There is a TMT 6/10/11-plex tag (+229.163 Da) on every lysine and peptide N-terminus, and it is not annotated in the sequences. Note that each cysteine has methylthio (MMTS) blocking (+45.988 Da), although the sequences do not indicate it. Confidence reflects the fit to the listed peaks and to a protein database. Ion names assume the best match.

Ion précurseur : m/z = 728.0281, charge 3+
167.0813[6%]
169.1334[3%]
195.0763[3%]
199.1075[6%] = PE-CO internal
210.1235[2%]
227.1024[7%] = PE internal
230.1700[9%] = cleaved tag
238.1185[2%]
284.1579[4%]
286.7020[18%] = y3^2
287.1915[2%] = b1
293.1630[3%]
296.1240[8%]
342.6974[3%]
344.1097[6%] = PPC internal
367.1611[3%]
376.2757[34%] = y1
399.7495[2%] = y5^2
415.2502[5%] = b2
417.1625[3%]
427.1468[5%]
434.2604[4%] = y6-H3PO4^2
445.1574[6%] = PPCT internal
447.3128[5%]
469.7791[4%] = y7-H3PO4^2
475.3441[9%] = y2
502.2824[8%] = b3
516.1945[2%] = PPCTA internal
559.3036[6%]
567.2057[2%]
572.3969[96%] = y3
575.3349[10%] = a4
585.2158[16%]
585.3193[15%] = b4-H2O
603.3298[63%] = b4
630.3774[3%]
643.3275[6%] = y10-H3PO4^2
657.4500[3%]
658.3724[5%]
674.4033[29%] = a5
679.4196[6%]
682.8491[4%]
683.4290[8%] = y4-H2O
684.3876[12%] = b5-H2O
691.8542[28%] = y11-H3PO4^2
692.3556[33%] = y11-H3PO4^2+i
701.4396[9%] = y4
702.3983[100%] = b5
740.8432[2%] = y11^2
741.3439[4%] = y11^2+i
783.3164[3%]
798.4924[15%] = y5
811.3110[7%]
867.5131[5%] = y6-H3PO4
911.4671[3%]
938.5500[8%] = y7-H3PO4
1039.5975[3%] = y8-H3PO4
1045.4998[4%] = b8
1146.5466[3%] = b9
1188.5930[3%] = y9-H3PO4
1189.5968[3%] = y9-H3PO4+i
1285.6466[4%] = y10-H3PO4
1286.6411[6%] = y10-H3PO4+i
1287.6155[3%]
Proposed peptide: GQSTVPPCTAS[Phospho]PEPVK
Estimated confidence: 99%
Modifications: phosphorylation on S11
Molecular formula: C85[13C]8H155N20[15N]2O31PS2
Matched intensity: 84%
Cleavages seen: 12 of 15
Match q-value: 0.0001
Protein match: Microtubule-associated protein 4 (Map4, P27546)
Taxon: Mus musculus
Neutral mass: 2181.062 Da

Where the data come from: The sample material stems from Mus musculus. Digestion: trypsin. Instrument = Orbitrap Fusion Lumos.